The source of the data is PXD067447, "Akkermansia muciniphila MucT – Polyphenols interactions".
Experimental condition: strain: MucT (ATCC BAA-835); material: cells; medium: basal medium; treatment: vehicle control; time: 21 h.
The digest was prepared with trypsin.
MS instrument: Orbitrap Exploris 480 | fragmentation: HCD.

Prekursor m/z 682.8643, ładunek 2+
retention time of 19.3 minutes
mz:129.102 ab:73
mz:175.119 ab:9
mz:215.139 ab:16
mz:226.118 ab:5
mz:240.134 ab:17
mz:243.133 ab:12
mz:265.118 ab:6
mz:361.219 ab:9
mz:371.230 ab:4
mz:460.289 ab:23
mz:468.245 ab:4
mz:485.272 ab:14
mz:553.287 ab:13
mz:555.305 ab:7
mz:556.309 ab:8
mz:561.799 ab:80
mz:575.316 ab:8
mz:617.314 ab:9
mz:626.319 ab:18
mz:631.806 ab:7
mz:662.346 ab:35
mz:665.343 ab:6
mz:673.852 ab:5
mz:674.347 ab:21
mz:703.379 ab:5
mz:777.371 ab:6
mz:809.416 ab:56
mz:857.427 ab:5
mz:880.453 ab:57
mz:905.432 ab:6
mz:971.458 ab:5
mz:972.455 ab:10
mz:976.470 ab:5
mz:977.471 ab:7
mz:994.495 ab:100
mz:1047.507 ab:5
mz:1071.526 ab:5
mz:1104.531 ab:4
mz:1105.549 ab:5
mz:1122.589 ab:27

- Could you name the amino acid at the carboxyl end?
  It is arginine (R).

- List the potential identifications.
  * IEKNAFSDVSVR (99%)

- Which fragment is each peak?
  y1 175.119
y3 361.219
y4 460.289
y5 575.316
y6 662.346
y7 809.416
y8 880.453
y9 994.495
y10 1122.589
y10 2+ 561.799
y11 2+ 626.319
b2 243.133
b3 371.230
b4 485.272
b5 556.309
b6 703.379
b8 905.432
y9-NH3 977.471
y10-NH3 2+ 553.287
y11-H2O 2+ 617.314
b4-NH3 468.245
a2 215.139
prec-H2O 2+ 673.852
prec-NH3 2+ 674.347

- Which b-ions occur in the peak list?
  b2, b3, b4, b5, b6 and b8.

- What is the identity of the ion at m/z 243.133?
  Peak at m/z 243.133, assigned b2: the first 2 residues (IE), charge 1+.